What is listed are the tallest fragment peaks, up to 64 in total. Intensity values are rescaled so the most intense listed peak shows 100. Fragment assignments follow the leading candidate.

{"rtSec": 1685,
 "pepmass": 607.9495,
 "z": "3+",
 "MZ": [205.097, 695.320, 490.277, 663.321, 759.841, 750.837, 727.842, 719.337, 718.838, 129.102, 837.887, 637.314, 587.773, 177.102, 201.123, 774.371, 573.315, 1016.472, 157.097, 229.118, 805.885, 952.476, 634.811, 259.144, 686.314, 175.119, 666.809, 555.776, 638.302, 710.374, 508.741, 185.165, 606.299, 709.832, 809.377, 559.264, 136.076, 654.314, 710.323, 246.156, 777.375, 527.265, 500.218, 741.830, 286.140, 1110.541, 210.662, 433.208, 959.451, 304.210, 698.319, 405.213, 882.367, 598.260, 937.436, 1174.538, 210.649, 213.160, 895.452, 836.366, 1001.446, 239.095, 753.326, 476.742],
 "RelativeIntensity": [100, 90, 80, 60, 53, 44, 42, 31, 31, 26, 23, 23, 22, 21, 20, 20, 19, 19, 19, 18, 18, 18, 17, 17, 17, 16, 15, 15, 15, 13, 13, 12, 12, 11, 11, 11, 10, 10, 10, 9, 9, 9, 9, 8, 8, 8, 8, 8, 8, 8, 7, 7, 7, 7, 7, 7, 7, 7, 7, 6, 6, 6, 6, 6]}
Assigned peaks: 175.119: y1 +R, 246.156: y2 +A, 490.277: y4 +PF, 637.314: y5 +M(ox), 774.371: y6 +H, 959.451: y8 +GQ, 1016.472: y9 +G, 508.741: y9++, 559.264: y10++ +T, 1174.538: y11 +G, 587.773: y11++, 638.302: y12++ +T, 666.809: y13++ +G, 695.320: y14++ +G, 759.841: y15++ +E, 809.377: y16++ +V, 837.887: y17++ +G, 205.097: b2 +FG, 433.208: b4 +VE, 573.315: y5-CH4SO, 710.374: y6-CH4SO, 895.452: y8-CH4SO, 952.476: y9-CH4SO, 476.742: y9-CH4SO++, 527.265: y10-CH4SO++, 1110.541: y11-CH4SO, 555.776: y11-CH4SO++, 606.299: y12-CH4SO++, 634.811: y13-CH4SO++, 663.321: y14-CH4SO++, 686.314: y14-H2O++, 727.842: y15-CH4SO++, 750.837: y15-H2O++, 777.375: y16-CH4SO++, 805.885: y17-CH4SO++, 177.102: a2, 405.213: a4, 129.102: internal-GV-CO, 157.097: internal-GV, 201.123: internal-VE-CO, 229.118: internal-VE, 286.140: internal-GVE
Top candidate: FGVEGGTGTGGQHM(ox)PFAR, probability 0.99
Mods: oxidation on M14
Elemental formula: C78H116N24O25S
Explained intensity: 81%
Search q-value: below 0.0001
Protein: Endoribonuclease (H16_B1208, Q0K1X6)
Organism: Cupriavidus necator
Neutral mass: 1820.827 Da
Order taken from the database: G11-Q12, P15-F16

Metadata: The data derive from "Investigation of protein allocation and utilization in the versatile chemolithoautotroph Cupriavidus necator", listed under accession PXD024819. Material from Cupriavidus necator H16 was analysed. Sample details: strain: H16 (DSM 428); genome: GCA_000009285.2; material: whole cells; setting: chemostat steady state; medium: minimal medium, ammonium limitation (fructose carbon source); dilution rate: 0.25 per hour. Protease used: trypsin. Acquired on Q Exactive HF with HCD.